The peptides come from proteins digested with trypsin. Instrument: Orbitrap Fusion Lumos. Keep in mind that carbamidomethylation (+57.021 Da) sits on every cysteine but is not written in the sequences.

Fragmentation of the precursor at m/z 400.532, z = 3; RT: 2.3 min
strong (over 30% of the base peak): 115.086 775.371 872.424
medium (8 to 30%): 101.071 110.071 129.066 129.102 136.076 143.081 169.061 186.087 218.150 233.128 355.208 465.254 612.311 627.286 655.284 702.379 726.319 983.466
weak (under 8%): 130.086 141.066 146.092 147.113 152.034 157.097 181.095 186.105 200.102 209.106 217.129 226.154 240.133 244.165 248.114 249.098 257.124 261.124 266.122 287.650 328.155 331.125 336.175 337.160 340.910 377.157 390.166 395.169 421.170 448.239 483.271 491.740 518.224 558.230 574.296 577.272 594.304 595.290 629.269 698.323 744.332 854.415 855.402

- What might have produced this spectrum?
  AAGQPYEQHAK (99%)

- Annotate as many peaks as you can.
  - 101.071: Imm-Q
- 110.071: Imm-H
- 115.086: a(2)
- 129.066: internal-AG
- 129.102: y(1)-H2O
- 130.086: y(1)-NH3
- 136.076: Imm-Y
- 143.081: b(2)
- 147.113: y(1)
- 186.087: internal-GQ
- 200.102: b(3)
- 218.150: y(2)
- 233.128: internal-PY-CO
- 257.124: internal-AGQ
- 261.124: internal-PY
- 266.122: internal-QH
- 337.160: internal-QHA
- 355.208: y(3)
- 377.157: internal-EQH-H2O
- 390.166: internal-PYE
- 395.169: internal-EQH
- 421.170: internal-YEQ
- 465.254: y(4)-H2O
- 483.271: y(4)
- 491.740: y(8)-H2O 2+
- 518.224: internal-QPYE
- 558.230: internal-YEQH
- 594.304: y(5)-H2O
- 612.311: y(5)
- 655.284: internal-PYEQH
- 726.319: internal-PYEQHA
- 775.371: y(6)
- 854.415: y(7)-H2O
- 855.402: y(7)-NH3
- 872.424: y(7)

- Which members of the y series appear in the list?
  y1, y2, y3, y4, y5, y6 and y7.

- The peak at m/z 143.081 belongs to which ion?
  Peak at m/z 143.081, assigned b(2): the first 2 residues (AA), charge 1+.